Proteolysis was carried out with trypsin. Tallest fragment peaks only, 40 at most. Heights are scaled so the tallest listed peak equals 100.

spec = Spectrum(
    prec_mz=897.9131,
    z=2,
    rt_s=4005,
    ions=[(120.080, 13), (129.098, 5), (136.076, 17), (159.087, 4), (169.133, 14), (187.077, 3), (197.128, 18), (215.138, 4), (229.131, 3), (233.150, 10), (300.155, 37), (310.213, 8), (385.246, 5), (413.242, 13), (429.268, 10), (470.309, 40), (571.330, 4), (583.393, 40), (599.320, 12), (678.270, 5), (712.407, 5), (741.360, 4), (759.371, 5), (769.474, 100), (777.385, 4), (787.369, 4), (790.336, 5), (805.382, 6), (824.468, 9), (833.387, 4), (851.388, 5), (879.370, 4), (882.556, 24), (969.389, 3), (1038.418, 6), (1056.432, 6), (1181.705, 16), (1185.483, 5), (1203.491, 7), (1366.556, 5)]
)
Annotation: 233.150 -> y2 | 429.268 -> y4 | 678.270 -> b7 | 969.389 -> b9 | 1056.432 -> b10 | 1203.491 -> b11 | 1366.556 -> b12 | 215.138 -> y2-H2O | 1038.418 -> b10-H2O | 1185.483 -> b11-H2O | 120.080 -> immonium F | 136.076 -> immonium Y
Sequences that fit:
  FGDSAAEYQSFYPVLT [90%]
PTMs: none | Mass error: -1.8 ppm | Intensity explained: 18%